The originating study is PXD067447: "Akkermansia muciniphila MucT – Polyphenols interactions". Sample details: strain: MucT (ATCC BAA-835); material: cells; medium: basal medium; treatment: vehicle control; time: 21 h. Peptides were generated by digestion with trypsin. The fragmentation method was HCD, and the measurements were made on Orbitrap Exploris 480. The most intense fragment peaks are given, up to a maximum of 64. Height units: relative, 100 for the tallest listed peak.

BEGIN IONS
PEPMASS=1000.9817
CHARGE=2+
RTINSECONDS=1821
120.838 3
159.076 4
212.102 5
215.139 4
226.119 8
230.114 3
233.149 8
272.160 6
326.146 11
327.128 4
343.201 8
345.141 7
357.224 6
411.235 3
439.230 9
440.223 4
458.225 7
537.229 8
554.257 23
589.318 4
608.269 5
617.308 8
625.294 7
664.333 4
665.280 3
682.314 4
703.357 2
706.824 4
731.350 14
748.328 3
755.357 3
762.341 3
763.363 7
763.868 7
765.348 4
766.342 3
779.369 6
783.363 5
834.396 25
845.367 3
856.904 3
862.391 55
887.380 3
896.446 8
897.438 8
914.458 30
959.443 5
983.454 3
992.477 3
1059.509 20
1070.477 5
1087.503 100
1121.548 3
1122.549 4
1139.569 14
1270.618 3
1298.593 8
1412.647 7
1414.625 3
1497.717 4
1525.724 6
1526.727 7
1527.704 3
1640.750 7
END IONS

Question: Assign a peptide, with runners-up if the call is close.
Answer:
* SIRMENMPQPNNLDAGTI: secure, 99%

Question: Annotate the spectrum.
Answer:
m/z 233.149: y2+
m/z 589.318: y6+
m/z 703.357: y7+
m/z 914.458: y9+
m/z 1139.569: y11+
m/z 1270.618: y12+
m/z 357.224: b3+
m/z 617.308: b5+
m/z 731.350: b6+
m/z 862.391: b7+
m/z 959.443: b8+
m/z 1087.503: b9+
m/z 1298.593: b11+
m/z 1412.647: b12+
m/z 706.824: b12++
m/z 1525.724: b13+
m/z 763.363: b13++
m/z 1640.750: b14+
m/z 215.139: y2-H2O+
m/z 272.160: y3-H2O+
m/z 343.201: y4-H2O+
m/z 458.225: y5-H2O+
m/z 896.446: y9-H2O+
m/z 897.438: y9-NH3+
m/z 1121.548: y11-H2O+
m/z 1122.549: y11-NH3+
m/z 845.367: b7-NH3+
m/z 1070.477: b9-NH3+
m/z 834.396: a7+
m/z 1059.509: a9+
m/z 159.076: internal GT
m/z 212.102: internal PN
m/z 226.119: internal PQ
m/z 230.114: internal AGT
m/z 326.146: internal PNN
m/z 345.141: internal DAGT
m/z 439.230: internal PNNL
m/z 554.257: internal PNNLD
m/z 625.294: internal PNNLDA
m/z 763.868: b13++ 13C
m/z 1526.727: b13+ 13C

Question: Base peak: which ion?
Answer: The ion observed at m/z 1087.503 is b9+. It represents the first 9 residues (SIRMENMPQ), charge 1+.

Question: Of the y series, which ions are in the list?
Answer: y2, y6, y7, y9, y11 and y12.

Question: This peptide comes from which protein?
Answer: 2-isopropylmalate synthase (leuA, B2ULC1), residues 501 to 518.

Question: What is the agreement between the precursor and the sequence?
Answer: By calculation the m/z is 1000.9800, which means an error of +1.6 ppm.